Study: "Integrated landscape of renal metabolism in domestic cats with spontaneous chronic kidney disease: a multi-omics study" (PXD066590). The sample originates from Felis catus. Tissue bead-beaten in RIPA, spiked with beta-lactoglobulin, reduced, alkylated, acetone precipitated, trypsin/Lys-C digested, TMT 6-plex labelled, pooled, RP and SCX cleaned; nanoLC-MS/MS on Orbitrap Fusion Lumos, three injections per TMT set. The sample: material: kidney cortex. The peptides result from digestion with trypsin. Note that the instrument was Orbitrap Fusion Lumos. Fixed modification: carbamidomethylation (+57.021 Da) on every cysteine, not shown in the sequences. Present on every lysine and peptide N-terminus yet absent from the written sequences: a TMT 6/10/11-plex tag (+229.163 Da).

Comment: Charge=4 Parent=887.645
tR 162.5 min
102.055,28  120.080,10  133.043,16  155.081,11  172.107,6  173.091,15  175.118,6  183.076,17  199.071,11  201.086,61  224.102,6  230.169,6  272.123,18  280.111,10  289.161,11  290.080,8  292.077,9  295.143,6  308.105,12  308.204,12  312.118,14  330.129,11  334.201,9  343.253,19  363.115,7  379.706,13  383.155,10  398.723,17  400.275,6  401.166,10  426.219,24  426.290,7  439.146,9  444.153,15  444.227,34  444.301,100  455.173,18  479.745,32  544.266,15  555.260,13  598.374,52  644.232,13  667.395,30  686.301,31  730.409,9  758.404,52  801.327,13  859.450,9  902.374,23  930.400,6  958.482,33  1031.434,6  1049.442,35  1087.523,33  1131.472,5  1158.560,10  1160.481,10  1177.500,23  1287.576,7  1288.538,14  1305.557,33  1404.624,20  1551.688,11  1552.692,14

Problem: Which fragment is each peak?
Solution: y1 175.118, y2 289.161, y3 426.219, y4 555.260, y5 686.301, y6 801.327, y6++ 401.166, y7 902.374, y8 1049.442, y9 1177.500, y10 1305.557, y11 1404.624, y12 1551.688, b1 343.253, b2 444.301, b4 598.374, b5 758.404, b7 958.482, b8 1087.523, b9 1158.560, y8-H2O 1031.434, y9-NH3 1160.481, y10-NH3 1288.538, b2-H2O 426.290, a5 730.409, internal PG 155.081, internal EA-CO 173.091, internal EA-H2O 183.076, internal EA 201.086, internal AEA 272.123, internal CF-CO 280.111, internal CE 290.080, internal MC 292.077, internal FF 295.143, internal CF 308.105, internal EAE-H2O 312.118, internal EAE 330.129, internal AMC 363.115, internal MCF 439.146, internal PGCE 444.153, internal CFF 455.173, internal PGCEAE 644.232, imm(E) 102.055, imm(F) 120.080, imm(C(cam)) 133.043, intact tag 230.169, y12 isotope 1552.692

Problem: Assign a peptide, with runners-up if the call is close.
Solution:
- LTPGCEAEAEAEAMCFFVQQFTDMEHNR, probability 99%

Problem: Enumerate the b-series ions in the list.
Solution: b1, b2, b4, b5, b7, b8 and b9.